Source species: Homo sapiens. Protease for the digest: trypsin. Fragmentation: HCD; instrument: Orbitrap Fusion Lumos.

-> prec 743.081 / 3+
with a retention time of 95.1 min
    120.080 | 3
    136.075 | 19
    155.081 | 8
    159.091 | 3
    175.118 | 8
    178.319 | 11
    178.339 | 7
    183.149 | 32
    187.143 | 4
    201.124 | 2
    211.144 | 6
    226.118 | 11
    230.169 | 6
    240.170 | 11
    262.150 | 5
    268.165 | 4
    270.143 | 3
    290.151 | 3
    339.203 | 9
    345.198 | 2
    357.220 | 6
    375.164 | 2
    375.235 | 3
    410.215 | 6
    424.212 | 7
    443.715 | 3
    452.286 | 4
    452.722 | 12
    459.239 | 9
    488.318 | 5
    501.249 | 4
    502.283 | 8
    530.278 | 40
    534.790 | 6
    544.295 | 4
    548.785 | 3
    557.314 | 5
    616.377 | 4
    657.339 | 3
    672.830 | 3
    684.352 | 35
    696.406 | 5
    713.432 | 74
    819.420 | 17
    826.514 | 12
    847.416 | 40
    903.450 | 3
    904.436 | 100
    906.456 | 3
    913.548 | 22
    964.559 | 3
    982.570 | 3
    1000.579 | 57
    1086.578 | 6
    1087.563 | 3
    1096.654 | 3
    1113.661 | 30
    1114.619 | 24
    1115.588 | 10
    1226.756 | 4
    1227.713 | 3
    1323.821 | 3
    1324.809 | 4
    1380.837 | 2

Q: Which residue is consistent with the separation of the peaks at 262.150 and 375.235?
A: The observed gap, 113.085, agrees with the residue mass of leucine or isoleucine (L/I), 113.084.

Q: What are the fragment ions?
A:
ion	m/z
b(7)	904.436
y(6)	713.432
y(9)	1000.579
b(3)	530.278
b(6)	847.416
b(5)	684.352
int PI-CO	183.149
y(10)	1113.661
y(8)	913.548
imm. Y	136.075
a(6)	819.420
y(7)	826.514
int PQ	226.118
int LPQ	339.203
b(2)	459.239
a(3)	502.283
y(1)	175.118
int PG	155.081
int PI	211.144
y(6)++	357.220
tag ion	230.169
y(4)	488.318
y(6)-NH3	696.406
y(2)	262.150
y(5)	616.377
int GPI	268.165
y(11)	1226.756
int LPQL	452.286
y(3)	375.235
y(9)-H2O	982.570
b(1)	345.198
int PGYG	375.164
y(13)	1380.837
int IS	201.124

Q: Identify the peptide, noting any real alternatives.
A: (+229.16)-DNAPGYGPIISSLPQLLSR
Estimated confidence: very strong

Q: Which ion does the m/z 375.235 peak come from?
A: Ion y(3) is the peak at m/z 375.235: the last 3 residues (LSR), charge 1+.

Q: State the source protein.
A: Cleavage and polyadenylation specificity factor subunit 5 (NUDT21, O43809), residues 203 to 221.